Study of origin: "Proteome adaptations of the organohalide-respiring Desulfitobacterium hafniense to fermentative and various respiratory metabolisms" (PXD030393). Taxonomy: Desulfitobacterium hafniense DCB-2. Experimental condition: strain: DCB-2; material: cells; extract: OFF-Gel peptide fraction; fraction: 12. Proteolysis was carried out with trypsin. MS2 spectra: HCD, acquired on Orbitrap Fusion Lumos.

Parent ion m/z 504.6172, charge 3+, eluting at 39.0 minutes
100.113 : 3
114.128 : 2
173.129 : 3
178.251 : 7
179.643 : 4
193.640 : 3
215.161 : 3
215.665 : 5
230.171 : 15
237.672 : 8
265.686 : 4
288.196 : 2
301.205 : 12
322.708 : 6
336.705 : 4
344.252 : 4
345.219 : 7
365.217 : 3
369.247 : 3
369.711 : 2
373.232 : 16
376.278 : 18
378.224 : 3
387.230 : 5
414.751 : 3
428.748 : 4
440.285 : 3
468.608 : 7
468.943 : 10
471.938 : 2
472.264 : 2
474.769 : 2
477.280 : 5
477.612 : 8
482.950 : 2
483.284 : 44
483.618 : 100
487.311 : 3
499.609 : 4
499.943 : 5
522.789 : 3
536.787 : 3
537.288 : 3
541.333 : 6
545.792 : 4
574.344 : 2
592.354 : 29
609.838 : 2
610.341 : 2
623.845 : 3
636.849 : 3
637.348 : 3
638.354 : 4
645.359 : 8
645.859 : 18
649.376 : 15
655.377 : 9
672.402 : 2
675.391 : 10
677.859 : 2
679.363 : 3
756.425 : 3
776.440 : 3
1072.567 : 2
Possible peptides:
1. (+229.16)-RATNTM(+15.99)SEK(+229.16) - 99%
Chemical formula: C56[13C]8H112N16[15N]2O21S
Theoretical neutral mass: 1510.8179 Da
Mass error: +7.8 ppm
Backbone bonds with an ion: 5 of 8
Source protein: S-layer domain protein (Dhaf_0491, B8FU09)
Residues the ladder does not order: A2-N4, S7-E8
Ion assignments:
| m/z | ion |
|---|---|
| 193.640 | b1^2 |
| 230.171 | cleaved tag |
| 336.705 | b4^2 |
| 376.278 | y1 |
| 378.224 | b5-18^2 |
| 387.230 | b5^2 |
| 440.285 | b2-17 |
| 483.284 | precursor-64^3 |
| 487.311 | y2-18 |
| 541.333 | b3-17 |
| 574.344 | y3-18 |
| 592.354 | y3 |
| 655.377 | b4-17 |
| 672.402 | b4 |
| 675.391 | y4-64 |
| 756.425 | b5-17 |
| 776.440 | y5-64 |
| 1072.567 | b8-64 |